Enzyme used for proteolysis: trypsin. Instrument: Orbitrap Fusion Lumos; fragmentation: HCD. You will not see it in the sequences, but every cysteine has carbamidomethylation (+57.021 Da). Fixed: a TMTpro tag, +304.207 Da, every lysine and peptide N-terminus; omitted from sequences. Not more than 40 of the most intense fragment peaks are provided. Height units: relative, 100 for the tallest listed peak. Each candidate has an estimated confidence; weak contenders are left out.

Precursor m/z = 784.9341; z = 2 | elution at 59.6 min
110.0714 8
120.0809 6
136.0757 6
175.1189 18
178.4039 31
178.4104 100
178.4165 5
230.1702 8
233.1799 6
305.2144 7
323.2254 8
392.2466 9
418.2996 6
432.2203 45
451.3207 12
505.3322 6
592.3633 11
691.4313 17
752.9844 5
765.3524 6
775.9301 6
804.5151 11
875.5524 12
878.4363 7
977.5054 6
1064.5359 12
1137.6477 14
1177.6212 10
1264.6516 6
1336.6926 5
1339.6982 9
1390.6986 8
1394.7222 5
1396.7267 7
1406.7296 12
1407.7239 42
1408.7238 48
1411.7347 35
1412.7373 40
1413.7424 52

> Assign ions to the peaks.
mz,ion
175.12,y(1) +R
432.22,y(3) +QE
765.35,y(6) +AFD
878.44,y(7) +L
977.51,y(8) +V
1064.54,y(9) +S
1177.62,y(10) +L
392.25,b(1) +S
505.33,b(2) +L
592.36,b(3) +S
691.43,b(4) +V
804.52,b(5) +L
875.55,b(6) +A
1137.65,b(8) +FD
775.93,prec-H2O++
120.08,F immonium
305.21,cleaved tag

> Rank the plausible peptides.
1) SLSVLAFDQER (confidence 99%)